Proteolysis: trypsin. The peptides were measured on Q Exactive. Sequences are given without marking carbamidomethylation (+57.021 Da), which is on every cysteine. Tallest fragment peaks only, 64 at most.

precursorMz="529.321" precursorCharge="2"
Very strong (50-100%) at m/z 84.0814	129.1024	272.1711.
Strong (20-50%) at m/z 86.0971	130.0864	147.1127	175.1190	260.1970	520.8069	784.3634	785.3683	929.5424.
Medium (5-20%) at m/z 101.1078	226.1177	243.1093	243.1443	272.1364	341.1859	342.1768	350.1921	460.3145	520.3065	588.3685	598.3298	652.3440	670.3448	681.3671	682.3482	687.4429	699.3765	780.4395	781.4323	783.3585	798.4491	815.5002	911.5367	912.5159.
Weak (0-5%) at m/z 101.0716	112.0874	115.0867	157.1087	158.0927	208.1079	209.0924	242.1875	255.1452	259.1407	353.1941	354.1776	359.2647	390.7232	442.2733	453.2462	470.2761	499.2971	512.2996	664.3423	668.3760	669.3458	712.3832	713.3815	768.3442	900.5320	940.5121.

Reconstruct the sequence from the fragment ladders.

With a charge of 2+, the precursor at m/z 529.321 amounts to 1056.627 Da as a neutral molecule.

The y series goes from the C-terminus, and its starting value is water plus a proton (19.018):
y1 147.1127: +128.0949 = K
y2 260.1970: +113.0843 = L/I
y3 359.2647: +99.0677 = V
y4 460.3145: +101.0498 = T
y5 588.3685: +128.0540 = Q
y6 687.4429: +99.0744 = V
y7 815.5002: +128.0573 = Q
y8 929.5424: +114.0422 = N
Whole peptide (MH+) minus the last y ion: 128.09 = K

From a start of one proton (1.007), the b ions read from the N-terminal end:
b2 243.1443: +242.1370 = possibly E + L/I, or K + N
b4 470.2761: +227.1318 = possibly A + R, or L/I + N, or Q + V
b5 598.3298: +128.0537 = Q
b6 699.3765: +101.0467 = T
b7 798.4491: +99.0726 = V
b8 911.5367: +113.0876 = L/I
From the last b ion to the whole peptide (MH+, less water): 128.09 = K

We match the spectrum to KNQVQTVIK, calculated mass 1056.629 Da. Telling L from I takes more than these masses.

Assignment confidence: very strong, 99%
Annotated peaks:
ion	m/z
immonium K-17	84.0814
immonium L/I	86.0971
immonium Q	101.0716
a1	101.1078
y1-18	129.1024
y1-17	130.0864
y1	147.1127
b2-17	226.1177
y2-18	242.1875
internal-NQ	243.1093
b2	243.1443
y2	260.1970
b6-18^2	341.1859
internal-NQV	342.1768
b6^2	350.1921
b3-18	353.1941
b3-17	354.1776
y3	359.2647
b7-18^2	390.7232
b4-17	453.2462
y4	460.3145
b4	470.2761
prec-17^2	520.8069
y5	588.3685
b5	598.3298
b6-18	681.3671
b6-17	682.3482
y6	687.4429
b6	699.3765
b7-18	780.4395
b7-17	781.4323
b7	798.4491
y7	815.5002
b8	911.5367
y8-17	912.5159
y8	929.5424